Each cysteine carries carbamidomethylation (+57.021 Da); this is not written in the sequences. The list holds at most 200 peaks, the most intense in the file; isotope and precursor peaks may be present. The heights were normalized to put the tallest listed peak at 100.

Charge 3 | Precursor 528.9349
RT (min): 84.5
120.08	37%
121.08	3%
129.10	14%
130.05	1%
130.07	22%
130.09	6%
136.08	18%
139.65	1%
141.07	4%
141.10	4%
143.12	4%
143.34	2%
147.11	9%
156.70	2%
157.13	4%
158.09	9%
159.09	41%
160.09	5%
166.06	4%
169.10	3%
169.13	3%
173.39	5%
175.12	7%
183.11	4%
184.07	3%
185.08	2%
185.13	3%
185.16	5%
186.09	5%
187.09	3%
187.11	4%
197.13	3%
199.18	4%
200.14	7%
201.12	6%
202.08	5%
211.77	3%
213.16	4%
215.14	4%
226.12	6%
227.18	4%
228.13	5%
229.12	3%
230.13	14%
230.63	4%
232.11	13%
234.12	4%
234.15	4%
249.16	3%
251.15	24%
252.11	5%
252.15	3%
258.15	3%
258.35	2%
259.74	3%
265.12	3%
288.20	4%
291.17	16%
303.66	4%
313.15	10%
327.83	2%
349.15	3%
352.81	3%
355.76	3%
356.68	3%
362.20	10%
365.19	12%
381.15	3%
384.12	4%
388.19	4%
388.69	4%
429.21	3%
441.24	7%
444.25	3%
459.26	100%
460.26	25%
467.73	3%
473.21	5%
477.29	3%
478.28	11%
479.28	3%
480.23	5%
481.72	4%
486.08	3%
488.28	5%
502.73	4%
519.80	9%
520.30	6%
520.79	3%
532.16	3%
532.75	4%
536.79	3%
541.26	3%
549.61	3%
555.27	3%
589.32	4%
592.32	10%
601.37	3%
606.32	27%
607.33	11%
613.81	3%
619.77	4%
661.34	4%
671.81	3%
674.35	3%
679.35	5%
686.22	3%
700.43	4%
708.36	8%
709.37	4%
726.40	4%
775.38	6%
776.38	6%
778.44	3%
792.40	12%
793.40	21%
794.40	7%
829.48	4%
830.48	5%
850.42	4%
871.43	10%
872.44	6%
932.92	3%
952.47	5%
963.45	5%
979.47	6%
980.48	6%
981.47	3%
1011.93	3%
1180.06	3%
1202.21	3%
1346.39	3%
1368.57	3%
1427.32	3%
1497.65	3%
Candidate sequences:
1) LHNLNSNWFPAGSK (almost certain, 99%)
Precursor error: -1.0 ppm; Matched intensity: 58%; Backbone bonds with an ion: 12 of 13; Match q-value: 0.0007; Order not shown by the fragments: L1-H2
Fragment matches: 120.08 is imm(F); 121.08 is imm(F) M+1; 129.10 is y1-H2O; 130.09 is y1-NH3; 141.10 is int PA-CO; 147.11 is y1; 159.09 is imm(W); 160.09 is imm(W) M+1; 169.10 is int PA; 184.07 is int NS-H2O; 200.14 is int NL-CO; 202.08 is int NS; 226.12 is int PAG; 228.13 is int NL; 230.13 is y5^2; 230.63 is y5^2 M+1; 234.15 is y2; 251.15 is b2; 252.11 is int HN; 252.15 is b2 M+1; 291.17 is y3; 303.66 is y6^2; 313.15 is int PAGS; 362.20 is y4; 365.19 is b3; 388.19 is b7-H2O^2; 388.69 is b7-NH3^2; 429.21 is int NLNS; 441.24 is y5-H2O; 459.26 is y5; 460.26 is y5 M+1; 478.28 is b4; 479.28 is b4 M+1; 481.72 is b8-NH3^2; 592.32 is b5; 606.32 is y6; 607.33 is y6 M+1; 661.34 is b6-H2O; 679.35 is b6; 775.38 is b7-H2O; 792.40 is y7; 793.40 is b7; 794.40 is b7 M+1; 979.47 is b8; 980.48 is b8 M+1

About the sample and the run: Recorded for this sample: organism: human gut microbiota; material: fecal microbes (stool). enzyme=trypsin. The measurements used Orbitrap Fusion as the mass spectrometer and HCD for fragmentation.